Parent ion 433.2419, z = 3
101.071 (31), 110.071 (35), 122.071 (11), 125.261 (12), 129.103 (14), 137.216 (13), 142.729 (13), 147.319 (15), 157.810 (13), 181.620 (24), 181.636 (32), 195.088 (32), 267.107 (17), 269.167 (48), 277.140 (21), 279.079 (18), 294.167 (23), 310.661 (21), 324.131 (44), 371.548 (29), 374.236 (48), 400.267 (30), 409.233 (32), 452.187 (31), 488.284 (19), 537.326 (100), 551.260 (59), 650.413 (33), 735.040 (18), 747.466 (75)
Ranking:
1. GAGHEVPLHRPK (99%)
PTMs: none
Formula: C57H92N20O15
Calculated monoisotopic mass: 1296.7051 Da
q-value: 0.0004
Fragment annotation:
101.071,a2
110.071,H immonium
129.103,y1-H2O
195.088,internal GH
269.167,y4^2
294.167,internal HR
324.131,internal GHE
371.548,y9^3
374.236,y6^2
400.267,y3
452.187,b5
488.284,y8^2
537.326,y4
551.260,b6
650.413,y5
747.466,y6

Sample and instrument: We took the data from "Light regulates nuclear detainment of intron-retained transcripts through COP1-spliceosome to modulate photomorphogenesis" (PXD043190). The sample was sourced from Arabidopsis thaliana. Sample conditions: genotype: DCS3 overexpression (HA tag); treatment: immunoprecipitation bait DCS3 (HA tag). The sample was digested using trypsin. Instrument: Orbitrap Fusion; fragmentation: HCD.